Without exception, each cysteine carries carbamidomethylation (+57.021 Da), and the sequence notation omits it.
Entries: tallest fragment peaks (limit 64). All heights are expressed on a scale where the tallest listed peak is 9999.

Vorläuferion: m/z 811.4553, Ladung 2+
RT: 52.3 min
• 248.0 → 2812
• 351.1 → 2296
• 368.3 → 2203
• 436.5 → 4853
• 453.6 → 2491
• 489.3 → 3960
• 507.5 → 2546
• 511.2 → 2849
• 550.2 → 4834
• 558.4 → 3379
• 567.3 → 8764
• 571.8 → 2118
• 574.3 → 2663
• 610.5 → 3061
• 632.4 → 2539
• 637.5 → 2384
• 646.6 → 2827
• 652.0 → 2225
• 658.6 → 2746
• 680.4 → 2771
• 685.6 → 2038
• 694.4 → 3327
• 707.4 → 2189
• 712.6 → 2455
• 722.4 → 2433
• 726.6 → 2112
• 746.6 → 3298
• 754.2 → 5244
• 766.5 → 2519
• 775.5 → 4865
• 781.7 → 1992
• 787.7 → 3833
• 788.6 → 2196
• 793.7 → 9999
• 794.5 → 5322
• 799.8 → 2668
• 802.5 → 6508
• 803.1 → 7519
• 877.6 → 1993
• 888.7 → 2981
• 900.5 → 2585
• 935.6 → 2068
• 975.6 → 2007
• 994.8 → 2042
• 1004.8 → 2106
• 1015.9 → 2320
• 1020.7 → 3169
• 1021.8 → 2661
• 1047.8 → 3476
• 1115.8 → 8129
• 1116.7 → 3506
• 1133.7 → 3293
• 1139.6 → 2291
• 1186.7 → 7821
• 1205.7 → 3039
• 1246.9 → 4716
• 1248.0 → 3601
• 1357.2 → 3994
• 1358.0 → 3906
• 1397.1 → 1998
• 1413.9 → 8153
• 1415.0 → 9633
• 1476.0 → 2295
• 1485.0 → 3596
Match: HAGGLATNLANLISAAK
Match confidence: high, 99%
Modified residues: none | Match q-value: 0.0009 | Protein match: Talin, putative (ACA1_025520, L8GVM5) | Residues the ladder does not order: G4-L5, T7-N8, A10-N11, S14-A16
Annotation: 1413.9 y15; 1115.8 y11; 1186.7 y12; 802.5 precursor-H2O 2+; 436.5 b5; 1246.9 b13; 1357.2 y14; 489.3 y5; 1358.0 y14 isotope; 787.7 y8; 1248.0 b13 isotope; 1485.0 y16; 1116.7 y11 isotope; 558.4 y11 2+; 1133.7 b12; 1020.7 b11; 888.7 b10-H2O; 900.5 y9; 507.5 b6; 722.4 b8; 1476.0 b16; 788.6 y8 isotope

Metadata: Material from Acanthamoeba castellanii was analysed. The protein sample was treated with trypsin for digestion. The peptide ions were fragmented by CID; the mass spectrometer was LTQ Orbitrap. Low-resolution MS/MS; allow 0.5 m/z on fragment masses.